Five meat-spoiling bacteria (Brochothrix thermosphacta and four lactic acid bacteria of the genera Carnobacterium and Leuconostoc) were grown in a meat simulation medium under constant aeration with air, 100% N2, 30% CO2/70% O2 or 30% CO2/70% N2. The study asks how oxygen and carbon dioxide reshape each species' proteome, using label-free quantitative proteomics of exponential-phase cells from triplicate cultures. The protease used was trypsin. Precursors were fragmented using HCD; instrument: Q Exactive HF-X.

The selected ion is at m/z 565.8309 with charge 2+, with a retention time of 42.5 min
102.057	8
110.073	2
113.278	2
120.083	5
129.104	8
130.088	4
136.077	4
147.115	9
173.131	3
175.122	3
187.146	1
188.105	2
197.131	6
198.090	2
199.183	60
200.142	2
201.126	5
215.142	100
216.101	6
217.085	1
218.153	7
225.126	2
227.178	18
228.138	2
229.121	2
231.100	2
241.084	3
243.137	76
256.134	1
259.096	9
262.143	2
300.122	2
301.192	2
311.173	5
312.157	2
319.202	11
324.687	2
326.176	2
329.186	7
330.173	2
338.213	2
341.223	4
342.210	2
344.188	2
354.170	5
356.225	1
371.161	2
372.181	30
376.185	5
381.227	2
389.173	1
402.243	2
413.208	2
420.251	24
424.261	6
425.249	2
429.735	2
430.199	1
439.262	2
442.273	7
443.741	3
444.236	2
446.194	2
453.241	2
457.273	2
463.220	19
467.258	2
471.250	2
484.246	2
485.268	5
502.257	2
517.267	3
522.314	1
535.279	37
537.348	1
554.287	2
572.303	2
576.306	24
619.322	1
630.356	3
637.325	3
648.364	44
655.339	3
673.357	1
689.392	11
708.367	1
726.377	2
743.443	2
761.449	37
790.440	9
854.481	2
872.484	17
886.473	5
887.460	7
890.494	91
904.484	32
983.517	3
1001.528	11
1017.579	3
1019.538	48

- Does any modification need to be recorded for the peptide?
  No modification to report.

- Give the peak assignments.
  147.115  y1 +K
262.143  y2 +D
376.185  y3 +N
463.220  y4 +S
576.306  y5 +I
689.392  y6 +I
790.440  y7 +T
904.484  y8 +N
1017.579  y9 +I
227.178  b2 +LI
341.223  b3 +N
442.273  b4 +T
129.104  y1-H2O
130.088  y1-NH3
446.194  y4-NH3
886.473  y8-H2O
887.460  y8-NH3
443.741  y8-H2O 2+
444.236  y8-NH3 2+
424.261  b4-H2O
425.249  b4-NH3
537.348  b5-H2O
199.183  a2
311.173  INT-H2O internal
329.186  INT internal
430.199  ISND internal

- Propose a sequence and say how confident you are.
  LINTIISNDK, 0.99
Another precursor seems to contribute: IEELLDTTAK [z=2] - y2 218.153, b2 243.137, y3 319.202, b3 372.181, y4 420.251, b4 485.268, y5 535.279, y6 648.364, y7 761.449, y8 890.494, y9 1019.538